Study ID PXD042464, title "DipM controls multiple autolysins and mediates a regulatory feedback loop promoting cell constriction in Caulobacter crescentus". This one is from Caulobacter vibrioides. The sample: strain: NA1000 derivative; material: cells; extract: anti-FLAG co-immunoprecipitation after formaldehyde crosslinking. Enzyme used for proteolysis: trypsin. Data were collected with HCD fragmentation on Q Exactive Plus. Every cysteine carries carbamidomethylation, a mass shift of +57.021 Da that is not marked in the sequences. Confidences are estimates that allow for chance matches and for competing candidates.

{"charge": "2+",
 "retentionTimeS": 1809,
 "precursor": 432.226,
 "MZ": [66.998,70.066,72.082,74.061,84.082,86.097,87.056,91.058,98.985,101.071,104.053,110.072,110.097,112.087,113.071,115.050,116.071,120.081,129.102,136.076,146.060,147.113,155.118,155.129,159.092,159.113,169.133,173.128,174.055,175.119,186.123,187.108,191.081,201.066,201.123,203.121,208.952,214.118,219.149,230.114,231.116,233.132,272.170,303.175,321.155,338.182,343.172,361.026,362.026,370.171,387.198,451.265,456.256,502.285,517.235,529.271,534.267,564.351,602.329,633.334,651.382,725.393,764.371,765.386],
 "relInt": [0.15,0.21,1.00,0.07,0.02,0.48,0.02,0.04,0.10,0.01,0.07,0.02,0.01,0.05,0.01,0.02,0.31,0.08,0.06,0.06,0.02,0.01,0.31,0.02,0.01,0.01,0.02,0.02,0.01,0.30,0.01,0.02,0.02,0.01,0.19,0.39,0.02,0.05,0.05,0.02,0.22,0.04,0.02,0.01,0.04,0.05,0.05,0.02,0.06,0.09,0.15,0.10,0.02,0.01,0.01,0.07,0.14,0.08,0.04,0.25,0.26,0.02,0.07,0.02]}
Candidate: VMVFPDR 99%
Mods: none; Chemical formula: C39H62N10O10S; Theoretical neutral mass: 862.4371 Da; Explained intensity: 49%; Backbone bonds with an ion: 5 of 6; Protein: Tetratricopeptide repeat family protein (CCNA_00637, A0A0H3C7F7)
Annotated peaks:
70.066 → Imm-P
72.082 → Imm-V
104.053 → Imm-M
112.087 → Imm-R-NH3
120.081 → Imm-F
175.119 → y1
203.121 → a2
231.116 → b2
370.171 → y3-NH3
387.198 → y3
517.235 → y4-NH3
534.267 → y4
633.334 → y5
764.371 → y6
Probable second peptide in the scan: GGVSLIYR (2+), giving b2 115.050, b3 214.118, y2 338.182, y3 451.265, y4 564.351, y5 651.382